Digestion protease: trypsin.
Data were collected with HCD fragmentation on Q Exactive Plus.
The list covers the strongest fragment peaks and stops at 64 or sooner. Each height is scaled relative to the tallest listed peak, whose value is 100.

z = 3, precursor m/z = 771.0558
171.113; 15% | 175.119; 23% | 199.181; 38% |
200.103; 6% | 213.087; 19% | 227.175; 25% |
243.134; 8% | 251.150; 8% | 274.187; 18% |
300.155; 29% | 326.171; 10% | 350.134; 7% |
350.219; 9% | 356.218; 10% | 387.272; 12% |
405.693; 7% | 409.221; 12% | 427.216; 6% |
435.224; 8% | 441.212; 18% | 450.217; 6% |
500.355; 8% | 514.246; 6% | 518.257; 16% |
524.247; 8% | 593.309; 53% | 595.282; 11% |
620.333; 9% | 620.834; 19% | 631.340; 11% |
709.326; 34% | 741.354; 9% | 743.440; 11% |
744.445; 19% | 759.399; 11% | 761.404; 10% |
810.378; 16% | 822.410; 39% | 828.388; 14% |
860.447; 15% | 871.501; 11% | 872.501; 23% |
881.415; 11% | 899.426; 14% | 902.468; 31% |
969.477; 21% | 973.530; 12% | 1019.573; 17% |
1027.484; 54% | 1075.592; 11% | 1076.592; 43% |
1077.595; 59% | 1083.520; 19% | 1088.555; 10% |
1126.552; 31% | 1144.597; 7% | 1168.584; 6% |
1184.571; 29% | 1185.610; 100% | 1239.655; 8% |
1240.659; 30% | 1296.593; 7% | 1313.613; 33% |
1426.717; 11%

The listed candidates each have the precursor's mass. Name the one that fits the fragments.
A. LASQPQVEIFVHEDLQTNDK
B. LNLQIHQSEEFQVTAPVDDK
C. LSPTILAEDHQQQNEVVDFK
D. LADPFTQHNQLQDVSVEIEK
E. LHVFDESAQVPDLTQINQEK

Pick E, LHVFDESAQVPDLTQINQEK. In terms of matched b and y ions, the counts are 0 for A, 0 for B, 0 for C, 1 for D and 17 for E.

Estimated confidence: very high
Marked peaks:
b2 251.150
int PDL 326.171
b3 350.219
b7-H2O++ 405.693
int PDLT 427.216
b8-H2O++ 441.212
b8++ 450.217
b9++ 514.246
y4 518.257
y10++ 593.309
y5 631.340
b6 741.354
y6 759.399
b7-H2O 810.378
b7 828.388
y7 860.447
b8-H2O 881.415
b8 899.426
y8 973.530
b9 1027.484
y9 1088.555
b10 1126.552
y10-NH3 1168.584
y10 1185.610